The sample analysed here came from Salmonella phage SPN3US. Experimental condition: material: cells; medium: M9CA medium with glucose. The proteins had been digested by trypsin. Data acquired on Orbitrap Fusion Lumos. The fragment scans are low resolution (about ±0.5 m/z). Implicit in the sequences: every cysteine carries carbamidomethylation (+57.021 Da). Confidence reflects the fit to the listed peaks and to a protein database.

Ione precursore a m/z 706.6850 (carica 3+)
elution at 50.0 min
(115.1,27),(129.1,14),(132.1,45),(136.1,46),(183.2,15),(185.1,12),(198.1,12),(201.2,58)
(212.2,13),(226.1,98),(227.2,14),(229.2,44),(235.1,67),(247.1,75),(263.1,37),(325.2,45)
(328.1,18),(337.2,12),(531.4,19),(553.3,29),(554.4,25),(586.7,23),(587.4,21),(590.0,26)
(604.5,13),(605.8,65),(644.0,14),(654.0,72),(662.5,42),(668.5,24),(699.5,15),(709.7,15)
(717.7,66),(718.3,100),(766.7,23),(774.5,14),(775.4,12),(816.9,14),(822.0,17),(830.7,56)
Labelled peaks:
- y1, 132.1
- imm Y, 136.1
- a2, 235.1
- y2, 247.1
- b2, 263.1
- y5, 587.4
- b11^2, 590.0
- b12^2, 654.0
- b13^2, 717.7
- b14^2, 766.7
- b15^2, 830.7
Likeliest peptide: VYAGNE(+14.02)HNHAAQQPQVLDI, medium
Observed mass: 2117.033 Da